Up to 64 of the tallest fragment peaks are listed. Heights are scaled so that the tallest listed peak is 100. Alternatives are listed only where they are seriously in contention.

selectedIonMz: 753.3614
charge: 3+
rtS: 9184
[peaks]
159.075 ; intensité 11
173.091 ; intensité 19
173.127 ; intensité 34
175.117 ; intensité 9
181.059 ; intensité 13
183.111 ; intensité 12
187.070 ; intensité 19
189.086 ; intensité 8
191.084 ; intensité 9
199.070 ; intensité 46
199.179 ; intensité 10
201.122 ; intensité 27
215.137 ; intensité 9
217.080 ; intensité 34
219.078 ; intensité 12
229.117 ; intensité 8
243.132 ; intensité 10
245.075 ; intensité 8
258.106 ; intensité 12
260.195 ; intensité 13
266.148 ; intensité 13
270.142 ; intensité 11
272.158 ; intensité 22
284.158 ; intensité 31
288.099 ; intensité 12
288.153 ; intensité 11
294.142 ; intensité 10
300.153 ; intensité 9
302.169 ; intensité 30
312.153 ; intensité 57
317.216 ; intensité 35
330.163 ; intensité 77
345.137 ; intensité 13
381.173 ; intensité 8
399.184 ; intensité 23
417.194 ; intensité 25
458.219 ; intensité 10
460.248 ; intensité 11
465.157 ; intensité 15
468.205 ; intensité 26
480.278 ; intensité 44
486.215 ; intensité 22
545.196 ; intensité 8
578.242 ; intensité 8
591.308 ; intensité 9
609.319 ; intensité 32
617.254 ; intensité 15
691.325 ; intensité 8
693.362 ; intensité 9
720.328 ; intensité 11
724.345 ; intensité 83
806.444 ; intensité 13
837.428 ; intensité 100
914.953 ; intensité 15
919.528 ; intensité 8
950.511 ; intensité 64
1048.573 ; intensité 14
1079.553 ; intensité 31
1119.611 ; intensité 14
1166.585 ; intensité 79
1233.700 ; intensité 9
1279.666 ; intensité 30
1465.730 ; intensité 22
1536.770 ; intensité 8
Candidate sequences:
* (ac)-SSLSSMSAGELSELLDEYGIK | 0.99
Modifications: acetylation on the N-terminus; Chemical formula: C96H156N22O38S; Calculated monoisotopic mass: 2257.0672 Da; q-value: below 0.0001; Source protein: Si:ch211-150o23.2 (LOC115584691, A0A671TPA9); Position in protein: 2-22; Observed mass: 2257.062 Da; Residues the ladder does not order: S1-S2, S5-S7, G9-E10, I20-K21
Fragment assignments: 159.075 [internal SA]; 173.127 [internal SL-CO]; 183.111 [internal SL-H2O]; 187.070 [internal GE]; 189.086 [a2]; 191.084 [internal SM-CO]; 199.070 [b2-H2O]; 201.122 [internal SL]; 215.137 [internal EL-CO]; 217.080 [b2]; 219.078 [internal SM]; 229.117 [internal LD]; 243.132 [internal EL]; 245.075 [internal DE]; 258.106 [internal AGE]; 260.195 [y2]; 270.142 [internal SLS-H2O]; 288.153 [internal SLS]; 300.153 [internal GEL]; 302.169 [a3]; 312.153 [b3-H2O]; 317.216 [y3]; 330.163 [b3]; 345.137 [internal SAGE]; 399.184 [b4-H2O]; 417.194 [b4]; 465.157 [internal DEYG]; 480.278 [y4]; 486.215 [b5-H2O]; 591.308 [y5-H2O]; 609.319 [y5]; 617.254 [b6-H2O]; 724.345 [y6]; 837.428 [y7]; 950.511 [y8]; 1079.553 [y9]; 1166.585 [y10]; 1279.666 [y11]; 1465.730 [y13]; 1536.770 [y14]

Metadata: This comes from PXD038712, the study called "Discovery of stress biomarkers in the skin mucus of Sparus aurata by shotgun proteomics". Organism of origin: Sparus aurata. Recorded for this sample: material: skin mucus; treatment: hypoxia. The digest was prepared with trypsin. The instrument was Q Exactive.